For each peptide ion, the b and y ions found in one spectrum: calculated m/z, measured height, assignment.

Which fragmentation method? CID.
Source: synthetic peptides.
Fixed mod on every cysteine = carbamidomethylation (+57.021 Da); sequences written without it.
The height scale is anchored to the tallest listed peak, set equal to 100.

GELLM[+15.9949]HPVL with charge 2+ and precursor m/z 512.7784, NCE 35
306.662 ... 0.6 [y5++]
328.223 ... 14.1 [y3]
397.697 ... 0.4 [b7++]
413.239 ... 20.8 [b4]
447.231 ... 96.2 [b8++]
465.282 ... 37.6 [y4]
484.268 ... 2.2 [y8++]
560.275 ... 25.4 [b5]
612.317 ... 100.0 [y5]
697.334 ... 16.1 [b6]
725.401 ... 93.7 [y6]
794.387 ... 2.1 [b7]
838.486 ... 47.0 [y7]
893.455 ... 27.4 [b8]
967.528 ... 0.1 [y8]

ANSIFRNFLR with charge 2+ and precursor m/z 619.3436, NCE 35
175.119 ... 8.7 [y1]
186.087 ... 6.6 [b2]
273.119 ... 16.7 [b3]
288.203 ... 9.0 [y2]
345.190 ... 0.5 [b6++]
353.211 ... 1.8 [y5++]
386.203 ... 1.7 [b4]
402.212 ... 2.1 [b7++]
426.746 ... 4.2 [y6++]
435.271 ... 15.6 [y3]
475.746 ... 4.6 [b8++]
483.288 ... 11.8 [y7++]
526.804 ... 19.2 [y8++]
532.288 ... 14.5 [b9++]
533.272 ... 5.5 [b5]
549.314 ... 46.6 [y4]
583.825 ... 8.8 [y9++]
689.373 ... 31.5 [b6]
705.415 ... 3.0 [y5]
803.416 ... 11.9 [b7]
852.484 ... 3.4 [y6]
950.484 ... 30.6 [b8]
965.568 ... 0.9 [y7]
1052.600 ... 0.8 [y8]
1063.568 ... 100.0 [b9]

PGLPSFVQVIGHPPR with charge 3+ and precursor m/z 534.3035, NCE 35
155.081 ... 3.6 [b2]
175.119 ... 0.5 [y1]
185.116 ... 0.4 [y3++]
253.645 ... 0.5 [y4++]
268.166 ... 11.6 [b3]
272.172 ... 0.5 [y2]
282.156 ... 0.5 [y5++]
338.698 ... 0.8 [y6++]
365.218 ... 0.7 [b4]
369.224 ... 12.3 [y3]
388.232 ... 0.7 [y7++]
452.250 ... 1.8 [b5]
452.262 ... 1.8 [y8++]
501.796 ... 2.1 [y9++]
506.283 ... 7.8 [y4]
563.305 ... 7.8 [y5]
575.330 ... 1.5 [y10++]
599.319 ... 2.4 [b6]
616.843 ... 5.2 [b12++]
618.846 ... 5.0 [y11++]
665.369 ... 0.3 [b13++]
667.372 ... 100.0 [y12++]
676.389 ... 5.0 [y6]
698.387 ... 1.3 [b7]
713.896 ... 0.2 [b14++]
723.914 ... 8.7 [y13++]
752.425 ... 19.1 [y14++]
775.457 ... 1.8 [y7]
826.446 ... 2.5 [b8]
903.516 ... 1.5 [y8]
925.514 ... 2.2 [b9]
1002.584 ... 0.2 [y9]
1038.598 ... 0.4 [b10]
1095.620 ... 0.8 [b11]
1149.653 ... 0.1 [y10]
1232.679 ... 0.2 [b12]
1236.685 ... 0.1 [y11]

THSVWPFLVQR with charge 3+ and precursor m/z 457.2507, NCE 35
152.092 ... 0.1 [y2++]
175.119 ... 1.8 [y1]
201.627 ... 3.7 [y3++]
213.111 ... 1.2 [b4++]
239.114 ... 0.9 [b2]
258.169 ... 13.6 [y4++]
303.178 ... 15.0 [y2]
306.150 ... 8.8 [b5++]
326.146 ... 0.5 [b3]
331.703 ... 0.3 [y5++]
354.677 ... 42.9 [b6++]
380.229 ... 70.7 [y6++]
402.246 ... 62.5 [y3]
425.214 ... 3.2 [b4]
428.211 ... 67.4 [b7++]
473.269 ... 2.9 [y7++]
484.753 ... 100.0 [b8++]
515.330 ... 75.6 [y4]
534.287 ... 18.6 [b9++]
611.294 ... 34.1 [b5]
662.398 ... 13.9 [y5]
708.346 ... 2.3 [b6]
759.451 ... 8.3 [y6]
855.415 ... 12.3 [b7]
968.499 ... 3.6 [b8]
1067.567 ... 0.1 [b9]

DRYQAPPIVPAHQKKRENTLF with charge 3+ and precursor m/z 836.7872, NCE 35
272.135 ... 1.7 [b2]
279.170 ... 1.0 [y2]
282.132 ... 0.1 [b4++]
317.651 ... 0.5 [b5++]
366.177 ... 7.2 [b6++]
380.218 ... 0.9 [y3]
390.206 ... 0.3 [y6++]
414.704 ... 11.4 [b7++]
435.199 ... 3.0 [b3]
454.253 ... 0.9 [y7++]
471.246 ... 6.0 [b8++]
494.261 ... 0.8 [y4]
518.301 ... 0.4 [y8++]
520.780 ... 5.9 [b9++]
563.257 ... 5.5 [b4]
569.306 ... 2.8 [b10++]
582.330 ... 4.3 [y9++]
604.825 ... 1.5 [b11++]
623.304 ... 1.6 [y5]
634.294 ... 24.6 [b5]
650.860 ... 21.1 [y10++]
673.354 ... 9.0 [b12++]
686.378 ... 1.9 [y11++]
731.347 ... 5.7 [b6]
734.905 ... 62.2 [y12++]
737.383 ... 14.7 [b13++]
779.405 ... 23.4 [y6]
784.439 ... 16.0 [y13++]
801.431 ... 23.7 [b14++]
828.400 ... 3.9 [b7]
865.478 ... 6.3 [b15++]
889.507 ... 6.8 [y15++]
907.500 ... 26.9 [y7]
938.034 ... 34.1 [y16++]
941.484 ... 38.8 [b8]
943.529 ... 12.4 [b16++]
973.552 ... 8.1 [y17++]
1008.050 ... 7.0 [b17++]
1035.595 ... 28.2 [y8]
1037.581 ... 3.5 [y18++]
1040.552 ... 100.0 [b9]
1065.072 ... 4.0 [b18++]
1115.596 ... 3.0 [b19++]
1119.113 ... 12.7 [y19++]
1137.605 ... 0.8 [b10]
1163.653 ... 18.9 [y9]
1197.164 ... 0.3 [y20++]
1208.642 ... 19.6 [b11]
1300.712 ... 8.9 [y10]
1345.701 ... 3.9 [b12]
1371.749 ... 3.9 [y11]
1468.802 ... 23.8 [y12]
1473.760 ... 0.7 [b13]
1567.870 ... 1.1 [y13]
1680.954 ... 0.3 [y14]
1778.007 ... 0.5 [y15]
1875.060 ... 0.1 [y16]

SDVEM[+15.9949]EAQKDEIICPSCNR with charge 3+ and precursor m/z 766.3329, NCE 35
225.100 ... 1.2 [y3++]
289.162 ... 2.2 [y2]
302.135 ... 1.1 [b3]
317.142 ... 3.3 [y5++]
397.158 ... 14.8 [y6++]
431.177 ... 2.4 [b4]
449.193 ... 3.7 [y3]
453.700 ... 15.6 [y7++]
510.242 ... 7.1 [y8++]
536.225 ... 9.3 [y4]
575.240 ... 10.8 [b10++]
578.213 ... 4.4 [b5]
632.276 ... 6.8 [y10++]
633.277 ... 100.0 [y5]
639.761 ... 48.5 [b11++]
696.303 ... 81.9 [b12++]
696.324 ... 81.9 [y11++]
707.255 ... 6.0 [b6]
752.845 ... 59.8 [b13++]
760.353 ... 0.6 [y12++]
778.292 ... 6.2 [b7]
793.308 ... 75.0 [y6]
795.872 ... 3.6 [y13++]
832.861 ... 29.3 [b14++]
860.393 ... 1.4 [y14++]
881.387 ... 3.7 [b15++]
906.351 ... 31.1 [b8]
906.392 ... 31.1 [y7]
924.903 ... 1.8 [b16++]
933.911 ... 1.2 [y15++]
998.432 ... 2.1 [y16++]
1019.476 ... 2.4 [y8]
1034.446 ... 3.6 [b9]
1047.966 ... 2.2 [y17++]
1061.940 ... 4.7 [b18++]
1105.480 ... 0.8 [y18++]
1148.519 ... 5.0 [y9]
1149.473 ... 2.0 [b10]
1263.546 ... 2.0 [y10]
1278.515 ... 7.0 [b11]
1391.599 ... 11.1 [b12]
1391.641 ... 11.1 [y11]
1504.684 ... 6.1 [b13]
1664.714 ... 0.4 [b14]

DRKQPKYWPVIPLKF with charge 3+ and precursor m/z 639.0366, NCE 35
272.135 ... 1.0 [b2]
294.181 ... 6.1 [y2]
309.205 ... 0.2 [y5++]
313.174 ... 0.8 [b5++]
377.222 ... 5.3 [b6++]
400.230 ... 2.1 [b3]
407.265 ... 4.7 [y3]
458.754 ... 5.6 [b7++]
500.305 ... 9.0 [y8++]
504.318 ... 18.4 [y4]
528.289 ... 6.5 [b4]
551.793 ... 22.3 [b8++]
600.320 ... 11.6 [b9++]
617.402 ... 7.5 [y5]
625.342 ... 7.1 [b5]
649.854 ... 5.5 [b10++]
694.410 ... 2.7 [y11++]
706.396 ... 56.1 [b11++]
716.471 ... 3.7 [y6]
753.437 ... 9.7 [b6]
754.922 ... 12.9 [b12++]
811.464 ... 100.0 [b13++]
813.523 ... 22.3 [y7]
822.487 ... 2.4 [y13++]
875.512 ... 14.1 [b14++]
900.538 ... 0.6 [y14++]
916.500 ... 4.1 [b7]
999.603 ... 5.7 [y8]
1102.579 ... 4.9 [b8]
1162.666 ... 2.8 [y9]
1199.632 ... 0.1 [b9]
1298.700 ... 0.2 [b10]
1387.814 ... 0.1 [y11]
1411.784 ... 1.0 [b11]

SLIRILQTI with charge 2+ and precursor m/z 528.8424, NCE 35
201.123 ... 5.7 [b2]
233.150 ... 46.8 [y2]
235.658 ... 0.1 [b4++]
314.207 ... 2.0 [b3]
361.208 ... 48.2 [y3]
412.771 ... 6.6 [b7++]
428.784 ... 3.1 [y7++]
463.295 ... 45.8 [b8++]
470.309 ... 11.8 [b4]
474.292 ... 6.6 [y4]
485.326 ... 0.4 [y8++]
583.393 ... 12.7 [b5]
587.376 ... 6.4 [y5]
696.477 ... 100.0 [b6]
743.477 ... 8.7 [y6]
824.535 ... 90.6 [b7]
856.561 ... 13.1 [y7]
925.583 ... 13.6 [b8]

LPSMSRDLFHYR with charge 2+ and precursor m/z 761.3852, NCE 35
298.176 ... 3.8 [b3]
338.182 ... 8.5 [y2]
394.192 ... 0.9 [b7++]
429.217 ... 1.9 [b4]
475.241 ... 12.6 [y3]
503.764 ... 2.4 [y7++]
516.249 ... 6.0 [b5]
524.268 ... 1.7 [b9++]
547.281 ... 5.9 [y8++]
592.798 ... 17.4 [b10++]
612.801 ... 7.0 [y9++]
622.310 ... 18.9 [y4]
656.317 ... 20.3 [y10++]
672.350 ... 16.4 [b6]
674.329 ... 24.1 [b11++]
735.394 ... 100.0 [y5]
787.377 ... 79.3 [b7]
850.421 ... 24.0 [y6]
900.461 ... 6.5 [b8]
1006.522 ... 6.8 [y7]
1047.529 ... 22.6 [b9]
1093.554 ... 1.8 [y8]
1184.588 ... 17.4 [b10]
1224.594 ... 0.5 [y9]
1311.626 ... 1.9 [y10]
1347.651 ... 25.4 [b11]

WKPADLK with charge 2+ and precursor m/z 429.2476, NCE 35
147.113 ... 2.7 [y1]
242.139 ... 7.0 [b4++]
260.197 ... 60.9 [y2]
272.160 ... 0.1 [y5++]
315.182 ... 19.8 [b2]
336.208 ... 0.4 [y6++]
356.195 ... 0.1 [b6++]
375.224 ... 0.4 [y3]
412.234 ... 2.0 [b3]
446.261 ... 0.6 [y4]
483.271 ... 0.1 [b4]
543.314 ... 100.0 [y5]
598.298 ... 68.8 [b5]
671.409 ... 2.3 [y6]
711.382 ... 2.2 [b6]

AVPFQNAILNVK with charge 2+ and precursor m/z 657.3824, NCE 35
246.181 ... 2.3 [y2]
329.218 ... 0.1 [y6++]
360.224 ... 0.1 [y3]
386.240 ... 0.1 [y7++]
415.234 ... 0.5 [b4]
523.803 ... 0.5 [y9++]
543.293 ... 1.2 [b5]
572.330 ... 100.0 [y10++]
586.392 ... 5.3 [y5]
621.864 ... 1.9 [y11++]
657.336 ... 0.4 [b6]
657.429 ... 0.4 [y6]
728.373 ... 1.8 [b7]
771.472 ... 8.7 [y7]
841.457 ... 6.5 [b8]
899.531 ... 9.4 [y8]
954.541 ... 6.3 [b9]
1046.599 ... 3.3 [y9]
1068.584 ... 2.9 [b10]
1143.652 ... 23.3 [y10]
1167.652 ... 3.4 [b11]

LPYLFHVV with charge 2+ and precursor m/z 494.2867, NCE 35
211.144 ... 6.3 [b2]
217.155 ... 3.2 [y2]
251.145 ... 0.1 [y4++]
307.687 ... 0.1 [y5++]
354.214 ... 2.7 [y3]
374.207 ... 6.9 [b3]
386.213 ... 19.6 [b6++]
389.218 ... 9.7 [y6++]
435.747 ... 32.9 [b7++]
437.745 ... 100.0 [y7++]
487.292 ... 1.5 [b4]
501.282 ... 7.9 [y4]
614.366 ... 10.2 [y5]
634.360 ... 1.6 [b5]
771.419 ... 17.5 [b6]
777.429 ... 23.6 [y6]
870.487 ... 1.6 [b7]
874.482 ... 7.6 [y7]

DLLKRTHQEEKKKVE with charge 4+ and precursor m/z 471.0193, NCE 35
148.060 ... 11.8 [y1]
168.444 ... 0.1 [y4+++]
188.116 ... 0.1 [y3++]
209.471 ... 0.4 [b5+++]
229.118 ... 24.7 [b2]
235.652 ... 0.7 [b4++]
243.154 ... 1.1 [b6+++]
247.129 ... 8.7 [y2]
252.163 ... 4.6 [y4++]
254.157 ... 0.4 [y6+++]
288.840 ... 0.2 [b7+++]
297.171 ... 2.4 [y7+++]
316.211 ... 1.6 [y5++]
331.526 ... 1.3 [b8+++]
339.857 ... 3.5 [y8+++]
342.202 ... 3.1 [b3]
364.227 ... 2.8 [b6++]
374.540 ... 2.0 [b9+++]
375.224 ... 22.1 [y3]
385.544 ... 4.1 [y9+++]
417.554 ... 5.6 [b10+++]
432.756 ... 14.8 [b7++]
445.253 ... 15.6 [y7++]
471.260 ... 2.0 [y11+++]
496.785 ... 11.3 [b8++]
502.951 ... 95.1 [b12+++]
503.319 ... 95.1 [y4]
561.307 ... 73.4 [b9++]
577.812 ... 7.2 [y9++]
625.828 ... 79.8 [b10++]
626.398 ... 100.0 [b5]
628.336 ... 13.3 [y10++]
631.414 ... 11.8 [y5]
689.875 ... 9.8 [b11++]
706.386 ... 5.0 [y11++]
727.446 ... 1.3 [b6]
753.923 ... 15.0 [b12++]
760.456 ... 4.5 [y6]
770.434 ... 1.8 [y12++]
817.970 ... 1.5 [b13++]
826.976 ... 0.5 [y13++]
864.505 ... 2.5 [b7]
867.505 ... 0.3 [b14++]
883.518 ... 0.3 [y14++]
889.499 ... 2.5 [y7]
992.564 ... 0.3 [b8]
1017.557 ... 0.6 [y8]
1121.606 ... 0.2 [b9]
1250.649 ... 0.1 [b10]
1255.664 ... 0.1 [y10]
1378.744 ... 0.1 [b11]